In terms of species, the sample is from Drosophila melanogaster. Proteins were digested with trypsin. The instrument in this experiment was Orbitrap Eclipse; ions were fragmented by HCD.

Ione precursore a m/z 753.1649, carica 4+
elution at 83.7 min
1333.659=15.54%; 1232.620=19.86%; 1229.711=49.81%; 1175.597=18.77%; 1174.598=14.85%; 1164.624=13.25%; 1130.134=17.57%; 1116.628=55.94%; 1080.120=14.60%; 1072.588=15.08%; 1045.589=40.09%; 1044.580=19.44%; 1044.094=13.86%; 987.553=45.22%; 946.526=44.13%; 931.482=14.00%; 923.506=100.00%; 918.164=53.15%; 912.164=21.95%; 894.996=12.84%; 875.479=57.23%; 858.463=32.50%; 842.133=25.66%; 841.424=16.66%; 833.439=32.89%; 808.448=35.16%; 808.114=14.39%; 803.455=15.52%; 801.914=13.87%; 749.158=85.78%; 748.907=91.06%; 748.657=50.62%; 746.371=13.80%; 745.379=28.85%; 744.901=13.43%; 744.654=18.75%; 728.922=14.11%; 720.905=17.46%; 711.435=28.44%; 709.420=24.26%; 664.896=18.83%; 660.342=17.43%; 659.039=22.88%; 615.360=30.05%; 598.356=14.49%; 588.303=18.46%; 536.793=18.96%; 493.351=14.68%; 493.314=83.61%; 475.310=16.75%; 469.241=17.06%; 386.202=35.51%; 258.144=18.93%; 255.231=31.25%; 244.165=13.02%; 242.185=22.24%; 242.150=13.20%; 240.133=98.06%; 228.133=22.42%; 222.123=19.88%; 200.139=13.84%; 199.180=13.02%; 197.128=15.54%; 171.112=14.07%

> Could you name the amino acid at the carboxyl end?
Lysine, i.e. K.

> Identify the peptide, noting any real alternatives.
EKQTTYTALKGAFNQVLAVLTRVSQDK
Est. probability: 0.99
Not ruled out: n/a

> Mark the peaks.
y7	833.44
y8	946.53
y9	1045.59
y10	1116.63
y11	1229.71
y11^2+	615.36
y12^2+	664.90
y13^2+	728.92
y16^2+	895.00
y17^2+	923.51
y18^2+	987.55
y19^2+	1044.09
y21^2+	1130.13
y22^3+	808.11
y24^3+	875.48
y25^3+	918.16
b2	258.14
b3	386.20
b10	1164.62
b15^2+	841.42
b2-H2O	240.13
b4-H2O	469.24
precursor-H2O^4+	748.66
precursor-NH3^4+	748.91
int(AV)	171.11
int(QV-CO)	200.14
int(QV)	228.13
int(LK)	242.19
precursor-NH3^4+ iso1	749.16
y22^3+ iso1	808.45

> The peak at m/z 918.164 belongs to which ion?
The peak at m/z 918.164 belongs to y25^3+, i.e. the last 25 residues (QTTYTALKGAFNQVLAVLTRVSQDK), charge 3+.

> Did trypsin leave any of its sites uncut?
Uncut after K2, K10 and R22; total 3.